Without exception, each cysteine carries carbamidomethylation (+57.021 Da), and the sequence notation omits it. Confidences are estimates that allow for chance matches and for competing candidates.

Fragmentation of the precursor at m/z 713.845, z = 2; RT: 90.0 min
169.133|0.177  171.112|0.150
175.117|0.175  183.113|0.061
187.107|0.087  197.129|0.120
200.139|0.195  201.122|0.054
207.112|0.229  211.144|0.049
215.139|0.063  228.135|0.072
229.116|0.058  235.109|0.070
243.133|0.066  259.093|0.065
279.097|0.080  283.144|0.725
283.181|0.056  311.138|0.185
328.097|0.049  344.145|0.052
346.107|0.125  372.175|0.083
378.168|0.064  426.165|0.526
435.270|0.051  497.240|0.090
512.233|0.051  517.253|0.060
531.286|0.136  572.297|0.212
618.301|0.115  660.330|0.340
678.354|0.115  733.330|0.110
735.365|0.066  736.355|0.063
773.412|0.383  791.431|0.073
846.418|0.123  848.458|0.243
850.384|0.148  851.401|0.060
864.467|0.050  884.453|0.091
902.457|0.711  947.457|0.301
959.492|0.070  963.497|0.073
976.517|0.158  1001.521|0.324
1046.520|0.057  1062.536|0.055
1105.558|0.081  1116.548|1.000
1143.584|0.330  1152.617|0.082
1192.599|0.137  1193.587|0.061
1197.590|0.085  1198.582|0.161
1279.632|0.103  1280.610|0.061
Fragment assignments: 175.117 -> y(1), 531.286 -> y(4), 660.330 -> y(5), 773.412 -> y(6), 902.457 -> y(7), 1001.521 -> y(8), 1116.548 -> y(9), 311.138 -> b(2), 426.165 -> b(3), 283.144 -> a(2), 200.139 -> internal NL-CO, 201.122 -> internal VE-CO, 215.139 -> internal EL-CO, 228.135 -> internal NL, 229.116 -> internal VE, 243.133 -> internal EL, 279.097 -> internal YD, 344.145 -> internal DVE, 372.175 -> internal ELE, 378.168 -> internal YDV
Assignment: FYDVELENLER
How sure: 0.99
Runners-up: none
Modified residues: none
Chemical formula: C64H95N15O22
Explained intensity: 53%
Bond coverage: 7 of 10
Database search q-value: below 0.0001

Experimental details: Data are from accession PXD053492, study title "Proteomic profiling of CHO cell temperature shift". Sample species: Cricetulus griseus. Protease: trypsin. Fragmentation was carried out by HCD, with Orbitrap Eclipse as the instrument.